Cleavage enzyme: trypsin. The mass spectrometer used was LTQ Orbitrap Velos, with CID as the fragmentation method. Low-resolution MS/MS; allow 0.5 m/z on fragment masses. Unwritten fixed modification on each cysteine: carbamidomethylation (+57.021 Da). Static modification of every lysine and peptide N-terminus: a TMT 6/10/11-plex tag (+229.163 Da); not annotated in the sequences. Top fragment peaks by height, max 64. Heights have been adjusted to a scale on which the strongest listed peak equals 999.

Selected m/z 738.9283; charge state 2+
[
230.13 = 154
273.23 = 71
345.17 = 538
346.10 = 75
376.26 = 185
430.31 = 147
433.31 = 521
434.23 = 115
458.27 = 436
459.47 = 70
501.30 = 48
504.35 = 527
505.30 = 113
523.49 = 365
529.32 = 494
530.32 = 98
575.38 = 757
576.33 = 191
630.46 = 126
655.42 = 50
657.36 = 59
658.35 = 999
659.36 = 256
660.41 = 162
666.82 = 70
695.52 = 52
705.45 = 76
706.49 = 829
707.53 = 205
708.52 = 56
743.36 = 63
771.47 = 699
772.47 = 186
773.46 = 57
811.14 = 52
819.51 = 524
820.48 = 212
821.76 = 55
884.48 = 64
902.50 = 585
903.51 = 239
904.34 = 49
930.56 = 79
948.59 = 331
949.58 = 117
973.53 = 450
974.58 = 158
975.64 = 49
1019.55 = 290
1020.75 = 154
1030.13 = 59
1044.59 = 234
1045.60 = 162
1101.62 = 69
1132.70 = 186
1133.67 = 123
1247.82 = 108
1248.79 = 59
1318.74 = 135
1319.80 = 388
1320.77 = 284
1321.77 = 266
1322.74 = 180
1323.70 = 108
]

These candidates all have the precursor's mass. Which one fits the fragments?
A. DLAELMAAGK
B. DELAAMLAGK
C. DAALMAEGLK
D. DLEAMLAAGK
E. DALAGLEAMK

A, peptide DLAELMAAGK.

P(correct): 99%
Fragment assignments:
376.26: y1
433.31: y2
504.35: y3
575.38: y4
706.49: y5
819.51: y6
948.59: y7
1019.55: y8
1132.70: y9
345.17: b1
458.27: b2
529.32: b3
658.35: b4
771.47: b5
902.50: b6
973.53: b7
1044.59: b8
1101.62: b9
930.56: y7-H2O
884.48: b6-H2O
430.31: a2
501.30: a3
630.46: a4
743.36: a5
434.23: y2 13C
459.47: b2 13C
505.30: y3 13C
530.32: b3 13C
576.33: y4 13C
659.36: b4 13C
707.53: y5 13C
772.47: b5 13C
820.48: y6 13C
903.51: b6 13C
949.58: y7 13C
974.58: b7 13C
1020.75: y8 13C
1045.60: b8 13C
1133.67: y9 13C